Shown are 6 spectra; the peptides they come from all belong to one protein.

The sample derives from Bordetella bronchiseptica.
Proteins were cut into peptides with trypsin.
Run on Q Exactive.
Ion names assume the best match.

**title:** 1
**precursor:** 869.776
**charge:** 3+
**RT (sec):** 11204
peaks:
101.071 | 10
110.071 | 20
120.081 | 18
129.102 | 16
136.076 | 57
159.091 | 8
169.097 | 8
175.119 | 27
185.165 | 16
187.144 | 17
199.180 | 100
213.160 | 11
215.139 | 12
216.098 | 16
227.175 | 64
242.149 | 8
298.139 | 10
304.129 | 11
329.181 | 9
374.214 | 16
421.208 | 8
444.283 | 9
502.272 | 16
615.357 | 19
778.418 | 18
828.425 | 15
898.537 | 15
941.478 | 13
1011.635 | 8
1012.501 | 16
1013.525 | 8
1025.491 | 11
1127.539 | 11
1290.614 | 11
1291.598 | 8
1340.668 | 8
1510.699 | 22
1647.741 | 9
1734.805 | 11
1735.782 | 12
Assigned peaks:
y1 +R	175.119
y3 +AQ	374.214
y4 +Q	502.272
y5 +L	615.357
y6 +Y	778.418
y7 +Y	941.478
y8 +A	1012.501
y9 +D	1127.539
y10 +Y	1290.614
y12 +GY	1510.699
y13 +H	1647.741
y14 +S	1734.805
b2 +IL	227.175
a2	199.180
int. VL-CO	185.165
int. VL	213.160
int. LQ	242.149
int. GTYV	421.208
Q immonium	101.071
H immonium	110.071
Y immonium	136.076
Leading candidate: ILIGTYVLSHGYYDAYYLQAQR - 0.99

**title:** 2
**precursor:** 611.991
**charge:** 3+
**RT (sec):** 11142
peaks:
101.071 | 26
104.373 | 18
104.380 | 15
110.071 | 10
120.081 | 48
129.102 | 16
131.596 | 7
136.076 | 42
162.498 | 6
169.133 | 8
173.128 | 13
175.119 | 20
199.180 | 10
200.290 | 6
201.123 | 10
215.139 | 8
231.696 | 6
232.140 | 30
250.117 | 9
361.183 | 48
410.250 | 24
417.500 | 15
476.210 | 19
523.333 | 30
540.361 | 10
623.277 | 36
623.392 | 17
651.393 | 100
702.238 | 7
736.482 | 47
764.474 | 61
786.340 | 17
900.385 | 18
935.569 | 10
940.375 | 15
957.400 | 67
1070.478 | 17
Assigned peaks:
y1 +R	175.119
y2 +G	232.140
y3 +E	361.183
y4 +D	476.210
y5 +F	623.277
y6 +Y	786.340
y7 +N	900.385
y8 +G	957.400
y9 +I	1070.478
b4	410.250
b5 +L	523.333
b6 +Q	651.393
b7 +I	764.474
y8-NH3	940.375
a7	736.482
Q immonium	101.071
F immonium	120.081
Y immonium	136.076
Leading candidate: RPVGLQIIGNYFDEGR - 0.99

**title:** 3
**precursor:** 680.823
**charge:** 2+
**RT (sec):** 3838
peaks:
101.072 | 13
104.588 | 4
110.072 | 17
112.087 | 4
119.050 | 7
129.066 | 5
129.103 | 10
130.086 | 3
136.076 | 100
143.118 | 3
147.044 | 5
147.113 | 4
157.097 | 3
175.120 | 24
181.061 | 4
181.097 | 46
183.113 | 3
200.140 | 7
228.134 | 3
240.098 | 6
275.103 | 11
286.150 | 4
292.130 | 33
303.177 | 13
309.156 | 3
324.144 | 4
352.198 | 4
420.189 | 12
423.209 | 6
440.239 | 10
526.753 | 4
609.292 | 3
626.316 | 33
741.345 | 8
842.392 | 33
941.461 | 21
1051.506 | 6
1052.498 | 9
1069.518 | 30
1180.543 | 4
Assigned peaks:
y1 +R	175.120
y2 +Q	303.177
y3 +H	440.239
y4 +W	626.316
y5 +D	741.345
y6 +T	842.392
y7 +V	941.461
y8 +Q	1069.518
b2 +YQ	292.130
b3 +Q	420.189
y2-NH3	286.150
y3-NH3	423.209
y4-NH3	609.292
y8-H2O	1051.506
y8-NH3	1052.498
y8-NH3++	526.753
y9-NH3	1180.543
b2-NH3	275.103
int. QV-CO	200.140
int. QV	228.134
int. WH	324.144
Q immonium	101.072
H immonium	110.072
R-NH3 immonium	112.087
Y immonium	136.076
Leading candidate: YQQVTDWHQR - 0.99

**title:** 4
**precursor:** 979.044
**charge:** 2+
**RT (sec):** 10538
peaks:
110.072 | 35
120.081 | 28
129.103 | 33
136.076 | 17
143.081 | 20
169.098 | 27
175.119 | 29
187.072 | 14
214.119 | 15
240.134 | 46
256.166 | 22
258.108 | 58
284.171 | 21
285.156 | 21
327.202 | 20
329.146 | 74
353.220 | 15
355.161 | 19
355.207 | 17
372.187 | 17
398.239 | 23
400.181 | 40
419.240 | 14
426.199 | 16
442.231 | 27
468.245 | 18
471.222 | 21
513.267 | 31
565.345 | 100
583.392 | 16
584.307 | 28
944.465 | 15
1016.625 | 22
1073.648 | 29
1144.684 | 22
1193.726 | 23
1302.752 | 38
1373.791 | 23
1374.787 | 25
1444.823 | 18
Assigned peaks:
y2 +HK	284.171
y3 +A	355.207
y5 +PI	565.345
y10	1016.625
y11 +G	1073.648
y12 +A	1144.684
y14 +GT	1302.752
y15 +A	1373.791
y16 +A	1444.823
b2 +AA	143.081
b3 +D	258.108
b4 +A	329.146
b5 +A	400.181
b6 +L	513.267
b7 +A	584.307
y1-H2O	129.103
a5	372.187
int. AD	187.072
int. AAL	256.166
int. AALA	327.202
int. PIAH	419.240
H immonium	110.072
y15 isotope	1374.787
Leading candidate: AADAALAAGTAGPLAGIPIAHK - 0.99

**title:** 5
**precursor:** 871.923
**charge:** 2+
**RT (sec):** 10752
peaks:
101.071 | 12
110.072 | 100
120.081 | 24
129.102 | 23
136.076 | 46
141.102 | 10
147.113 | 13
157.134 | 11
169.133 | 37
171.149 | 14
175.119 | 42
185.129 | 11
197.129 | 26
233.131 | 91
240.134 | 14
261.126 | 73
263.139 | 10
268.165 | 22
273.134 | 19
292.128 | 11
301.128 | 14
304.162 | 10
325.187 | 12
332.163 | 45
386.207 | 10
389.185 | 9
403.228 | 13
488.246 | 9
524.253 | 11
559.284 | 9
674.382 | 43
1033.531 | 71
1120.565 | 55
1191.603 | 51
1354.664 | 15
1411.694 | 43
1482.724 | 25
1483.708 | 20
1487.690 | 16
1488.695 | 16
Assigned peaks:
y1 +R	175.119
y2 +E	304.162
y3 +V	403.228
y6 +ATV	674.382
y9 +PFD	1033.531
y10 +S	1120.565
y11 +A	1191.603
y12 +Y	1354.664
y13 +G	1411.694
y14 +A	1482.724
b2 +M[Oxidation]L	261.126
b3 +A	332.163
b4 +G	389.185
y3-NH3	386.207
b2-CH4SO	197.129
b3-CH4SO	268.165
b4-CH4SO	325.187
b6-CH4SO	559.284
a2	233.131
int. LA-CO	157.134
int. LA	185.129
int. AGY	292.128
F immonium	120.081
Y immonium	136.076
Leading candidate: M[Oxidation]LAGYASPFDATVVER - 0.99

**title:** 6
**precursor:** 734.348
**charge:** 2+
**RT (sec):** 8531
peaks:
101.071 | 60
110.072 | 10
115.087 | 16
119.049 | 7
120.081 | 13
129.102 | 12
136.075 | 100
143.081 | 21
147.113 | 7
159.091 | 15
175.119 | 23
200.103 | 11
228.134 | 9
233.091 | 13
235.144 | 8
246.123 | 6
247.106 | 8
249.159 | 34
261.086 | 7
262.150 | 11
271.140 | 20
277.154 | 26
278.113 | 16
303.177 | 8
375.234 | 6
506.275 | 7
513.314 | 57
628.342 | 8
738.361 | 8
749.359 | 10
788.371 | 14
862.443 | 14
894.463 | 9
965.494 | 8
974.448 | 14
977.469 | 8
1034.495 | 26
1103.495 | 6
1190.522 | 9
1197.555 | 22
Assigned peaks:
y1 +R	175.119
y2 +S	262.150
y3 +I	375.234
y4 +M	506.275
y6 +NE	749.359
y7 +L	862.443
y8 +D	977.469
y9 +G	1034.495
y10 +Y	1197.555
b2 +AA	143.081
b3 +Q	271.140
a2	115.087
int. AQ	200.103
int. LN	228.134
Q immonium	101.071
Y immonium	136.075
Leading candidate: AAQYGDLNEMISR - 0.99
Further peaks fit a co-eluting peptide: YNSEWC[Carbamidomethyl]DPLGAR (2+), giving b2 278.113, y3 303.177, y5 513.314, y6 628.342, y7 788.371, y8 974.448, y9 1103.495, y10 1190.522

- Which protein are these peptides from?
  Glutamyl-tRNA(Gln) amidotransferase subunit A (gatA, Q7WEV1).

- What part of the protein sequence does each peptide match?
  AADAALAAGTAGPLAGIPIAHK (61-82), MLAGYASPFDATVVER (98-113), AAQYGDLNEMISR (353-365), ILIGTYVLSHGYYDAYYLQAQR (379-400), RPVGLQIIGNYFDEGR (473-488), YQQVTDWHQR (496-505).

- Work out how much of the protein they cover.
  Coverage 19% (99/512 residues).